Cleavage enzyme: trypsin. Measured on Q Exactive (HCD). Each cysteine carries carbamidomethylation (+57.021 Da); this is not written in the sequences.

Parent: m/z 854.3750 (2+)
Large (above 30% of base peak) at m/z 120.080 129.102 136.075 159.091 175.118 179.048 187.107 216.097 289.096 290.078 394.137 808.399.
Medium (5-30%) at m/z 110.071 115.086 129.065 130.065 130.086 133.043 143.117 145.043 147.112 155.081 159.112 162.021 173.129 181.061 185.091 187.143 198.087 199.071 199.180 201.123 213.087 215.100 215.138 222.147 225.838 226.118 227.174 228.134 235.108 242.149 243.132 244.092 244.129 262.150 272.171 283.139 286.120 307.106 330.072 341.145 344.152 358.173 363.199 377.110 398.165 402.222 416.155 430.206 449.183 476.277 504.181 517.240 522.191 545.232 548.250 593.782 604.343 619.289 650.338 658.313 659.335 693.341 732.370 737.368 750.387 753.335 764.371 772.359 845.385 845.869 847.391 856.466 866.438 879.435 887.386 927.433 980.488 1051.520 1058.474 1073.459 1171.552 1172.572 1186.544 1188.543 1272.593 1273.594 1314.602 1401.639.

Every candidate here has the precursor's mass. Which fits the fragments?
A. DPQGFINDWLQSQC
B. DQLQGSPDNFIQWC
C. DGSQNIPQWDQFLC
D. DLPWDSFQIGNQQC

A. The counts of b and y ions that match are 15 for A, 3 for B, 1 for C and 4 for D.

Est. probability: 99%
Annotated peaks:
179.048	y1
307.106	y2
394.137	y3
522.191	y4
213.087	b2
341.145	b3
398.165	b4
545.232	b5
658.313	b6
772.359	b7
887.386	b8
1073.459	b9
1186.544	b10
1314.602	b11
1401.639	b12
289.096	y2-H2O
290.078	y2-NH3
377.110	y3-NH3
504.181	y4-H2O
185.091	a2
517.240	a5
845.869	prec-NH3 2+
283.139	int PQG
344.152	int QSQ
416.155	int NDW
430.206	int PQGF
120.080	imm(F)
133.043	imm(C(cam))
159.091	imm(W)